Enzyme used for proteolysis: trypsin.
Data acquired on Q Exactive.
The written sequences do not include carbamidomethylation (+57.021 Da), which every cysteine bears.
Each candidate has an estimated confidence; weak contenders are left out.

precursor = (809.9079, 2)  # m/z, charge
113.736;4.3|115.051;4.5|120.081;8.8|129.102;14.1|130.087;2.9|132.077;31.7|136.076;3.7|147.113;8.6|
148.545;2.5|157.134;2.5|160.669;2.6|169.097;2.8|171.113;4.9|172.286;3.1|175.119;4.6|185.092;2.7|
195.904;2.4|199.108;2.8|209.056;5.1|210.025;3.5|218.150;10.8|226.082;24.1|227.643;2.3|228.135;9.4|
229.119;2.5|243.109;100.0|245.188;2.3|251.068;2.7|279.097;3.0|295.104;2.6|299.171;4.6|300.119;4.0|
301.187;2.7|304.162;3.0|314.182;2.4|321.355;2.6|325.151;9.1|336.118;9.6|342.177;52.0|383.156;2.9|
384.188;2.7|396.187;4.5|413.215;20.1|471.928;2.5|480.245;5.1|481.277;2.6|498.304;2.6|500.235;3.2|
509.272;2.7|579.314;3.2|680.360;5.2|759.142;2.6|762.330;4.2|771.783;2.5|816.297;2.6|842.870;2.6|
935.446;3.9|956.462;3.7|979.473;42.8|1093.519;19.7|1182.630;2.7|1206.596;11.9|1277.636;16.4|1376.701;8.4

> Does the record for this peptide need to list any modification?
Yes. Modification(s): deamidation on N9.

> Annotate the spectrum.
y1 = 147.113, y2 = 218.150, y4 = 480.245, y5 = 579.314, y6 = 680.360, y9 = 979.473, y10 = 1093.519, y11 = 1206.596, y12 = 1277.636, y13 = 1376.701, b2 = 243.109, b3 = 342.177, b4 = 413.215, y1-H2O = 129.102, y1-NH3 = 130.087, b2-NH3 = 226.082, b3-NH3 = 325.151, b4-NH3 = 396.187, b5-NH3 = 509.272, a3 = 314.182, internal VA = 171.113, internal PS = 185.092, internal QV = 228.135, internal QVA = 299.171, internal PSN(+0.98) = 300.119, internal PSN(+0.98)TV = 500.235, immonium F = 120.081

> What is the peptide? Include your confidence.
NQVALNPSN(+0.98)TVFDAK (confidence 95%)

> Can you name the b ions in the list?
b2, b3 and b4.

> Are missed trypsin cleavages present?
Zero missed sites.